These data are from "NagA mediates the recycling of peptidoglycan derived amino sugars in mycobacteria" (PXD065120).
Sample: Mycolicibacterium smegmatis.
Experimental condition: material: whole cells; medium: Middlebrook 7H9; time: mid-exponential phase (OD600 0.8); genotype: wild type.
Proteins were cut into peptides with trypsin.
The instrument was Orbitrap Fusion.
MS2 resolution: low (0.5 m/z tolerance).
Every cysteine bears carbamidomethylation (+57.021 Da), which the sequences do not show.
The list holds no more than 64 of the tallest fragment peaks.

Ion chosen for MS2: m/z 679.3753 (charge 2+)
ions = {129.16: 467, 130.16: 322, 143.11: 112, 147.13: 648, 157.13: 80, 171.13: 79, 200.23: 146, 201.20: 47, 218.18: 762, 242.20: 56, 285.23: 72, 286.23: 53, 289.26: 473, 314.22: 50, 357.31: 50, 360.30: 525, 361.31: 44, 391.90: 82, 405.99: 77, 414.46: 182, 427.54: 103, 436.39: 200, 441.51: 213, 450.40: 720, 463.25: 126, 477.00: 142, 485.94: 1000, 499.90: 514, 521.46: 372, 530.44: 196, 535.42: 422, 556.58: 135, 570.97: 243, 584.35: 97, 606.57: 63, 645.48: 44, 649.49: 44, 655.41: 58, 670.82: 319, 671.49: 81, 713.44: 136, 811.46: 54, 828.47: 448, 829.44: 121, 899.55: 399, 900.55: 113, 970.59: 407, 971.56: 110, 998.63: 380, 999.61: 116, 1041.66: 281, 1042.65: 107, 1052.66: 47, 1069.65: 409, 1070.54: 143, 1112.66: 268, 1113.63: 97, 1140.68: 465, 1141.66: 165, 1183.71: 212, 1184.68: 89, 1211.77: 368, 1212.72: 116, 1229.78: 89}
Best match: RKEAVEDAVAAAK [99%]
Calculated mass: 1356.7361 Da | Mass error: -0.1 ppm | Backbone bonds with an ion: 10 of 12 | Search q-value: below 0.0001 | Source protein: Chaperonin GroEL 1 (groEL1, A0QSS4) | Species: Mycolicibacterium smegmatis | Precursor neutral mass: 1356.736 Da | Residues the ladder does not order: R1-K2, A4-V5
Peak labels: 218.18 (y2) | 450.40 (b8^2) | 147.13 (y1) | 360.30 (y4) | 499.90 (b9^2) | 289.26 (y3) | 129.16 (a1) | 1140.68 (b11) | 828.47 (b7) | 535.42 (b10^2) | 1069.65 (b10) | 899.55 (b8) | 998.63 (b9) | 1211.77 (b12) | 670.82 (p-H2O^2) | 1041.66 (a10) | 1112.66 (a11) | 570.97 (b11^2) | 1183.71 (y12-H2O or a12) | 530.44 (y6) | 414.46 (b3) | 1141.66 (b11 isotope) | 200.23 (y2-H2O) | 1070.54 (b10 isotope) | 713.44 (b6) | 829.44 (b7 isotope) | 999.61 (b9 isotope) | 1212.72 (b12 isotope) | 900.55 (b8 isotope) | 584.35 (b5) | 285.23 (b2) | 606.57 (b12^2) | 811.46 (b7-NH3) | 314.22 (y7-H2O^2) | 357.31 (b6^2) | 1052.66 (b10-NH3) | 361.31 (y4 isotope) | 645.48 (y7)